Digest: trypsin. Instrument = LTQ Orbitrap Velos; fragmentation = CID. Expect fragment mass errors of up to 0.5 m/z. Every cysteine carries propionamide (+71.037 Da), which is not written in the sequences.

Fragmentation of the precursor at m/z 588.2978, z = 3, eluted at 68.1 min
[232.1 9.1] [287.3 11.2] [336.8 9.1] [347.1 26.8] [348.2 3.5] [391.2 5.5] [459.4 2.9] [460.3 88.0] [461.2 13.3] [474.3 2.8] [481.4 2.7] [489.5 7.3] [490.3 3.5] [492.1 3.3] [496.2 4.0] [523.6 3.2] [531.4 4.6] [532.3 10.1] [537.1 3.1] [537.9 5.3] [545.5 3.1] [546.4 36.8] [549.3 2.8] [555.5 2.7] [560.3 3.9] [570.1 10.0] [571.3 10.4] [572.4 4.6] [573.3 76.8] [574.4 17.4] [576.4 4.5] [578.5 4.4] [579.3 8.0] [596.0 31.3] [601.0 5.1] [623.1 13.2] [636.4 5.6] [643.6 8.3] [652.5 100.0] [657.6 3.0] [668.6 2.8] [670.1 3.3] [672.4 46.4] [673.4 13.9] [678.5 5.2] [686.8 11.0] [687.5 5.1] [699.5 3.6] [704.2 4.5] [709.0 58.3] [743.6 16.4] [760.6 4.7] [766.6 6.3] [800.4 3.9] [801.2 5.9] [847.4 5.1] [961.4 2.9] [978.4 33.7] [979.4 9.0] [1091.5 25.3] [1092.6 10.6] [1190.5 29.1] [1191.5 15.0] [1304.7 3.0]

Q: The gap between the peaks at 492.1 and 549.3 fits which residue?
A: Observed 57.2, residue mass 57.0, matched to glycine (G).

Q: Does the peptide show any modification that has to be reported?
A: No, there is none to report.

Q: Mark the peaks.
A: 232.1 [y2] | 287.3 [y5(2+)] | 336.8 [y6(2+)] | 347.1 [y3] | 391.2 [b4] | 460.3 [y4] | 461.2 [y4 isotope] | 474.3 [b5-18] | 492.1 [b5] | 546.4 [b11(2+)] | 549.3 [b6] | 573.3 [y5] | 574.4 [y5 isotope] | 596.0 [b12(2+)] | 636.4 [y12(2+)] | 643.6 [b13-18(2+)] | 652.5 [b13(2+)] | 672.4 [y6] | 673.4 [y6 isotope] | 686.8 [y13(2+)] | 709.0 [b14(2+)] | 766.6 [b15(2+)] | 847.4 [b9] | 961.4 [b10-17] | 978.4 [b10] | 979.4 [b10 isotope] | 1091.5 [b11] | 1092.6 [b11 isotope] | 1190.5 [b12] | 1191.5 [b12 isotope]

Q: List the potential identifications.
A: GFGETGPSNMLVLIDGR [confident, 99%]

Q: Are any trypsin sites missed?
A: The peptide contains none.

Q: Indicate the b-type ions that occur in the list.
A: b4, b5, b6, b9, b10, b11, b12, b13, b14 and b15.

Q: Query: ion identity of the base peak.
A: Peak at m/z 652.5, assigned b13(2+): the first 13 residues (GFGETGPSNMLVL), charge 2+.